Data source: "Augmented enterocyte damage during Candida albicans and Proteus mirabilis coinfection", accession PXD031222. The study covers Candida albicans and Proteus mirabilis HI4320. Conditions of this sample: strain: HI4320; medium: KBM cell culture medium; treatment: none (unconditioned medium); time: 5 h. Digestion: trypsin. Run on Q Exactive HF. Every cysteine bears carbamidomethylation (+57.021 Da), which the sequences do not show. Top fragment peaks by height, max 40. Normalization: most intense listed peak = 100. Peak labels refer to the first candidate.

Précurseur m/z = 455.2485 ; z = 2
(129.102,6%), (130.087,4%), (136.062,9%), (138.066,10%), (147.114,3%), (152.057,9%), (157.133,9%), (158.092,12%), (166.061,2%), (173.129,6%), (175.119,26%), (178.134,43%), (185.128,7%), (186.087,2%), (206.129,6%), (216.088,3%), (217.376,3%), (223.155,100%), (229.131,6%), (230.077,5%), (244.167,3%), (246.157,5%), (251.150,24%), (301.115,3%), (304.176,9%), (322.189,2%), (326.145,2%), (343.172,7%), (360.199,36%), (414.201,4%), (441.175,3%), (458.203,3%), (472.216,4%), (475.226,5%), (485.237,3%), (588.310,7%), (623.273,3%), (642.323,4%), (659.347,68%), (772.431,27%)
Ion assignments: 157.133: internal-IA-28; 158.092: y1-17; 175.119: y1; 185.128: internal-IA; 186.087: internal-NA; 223.155: a2; 229.131: y2-17; 230.077: internal-DN; 246.157: y2; 251.150: b2; 301.115: internal-DNA; 304.176: b3-18; 322.189: b3; 343.172: y3-17; 360.199: y3; 414.201: internal-ALDN; 458.203: y4-17; 475.226: y4; 588.310: y5; 642.323: y6-17; 659.347: y6; 772.431: y7
Candidates, best first:
1. HIALDNAR (very strong)
Chemical formula: C38H64N14O12 | Theoretical neutral mass: 908.4828 Da | Error: -0.4 ppm | Matched intensity: 75% | Bond coverage: 7 of 7 | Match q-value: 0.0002 | Taxon: Proteus mirabilis | Observed mass: 908.482 Da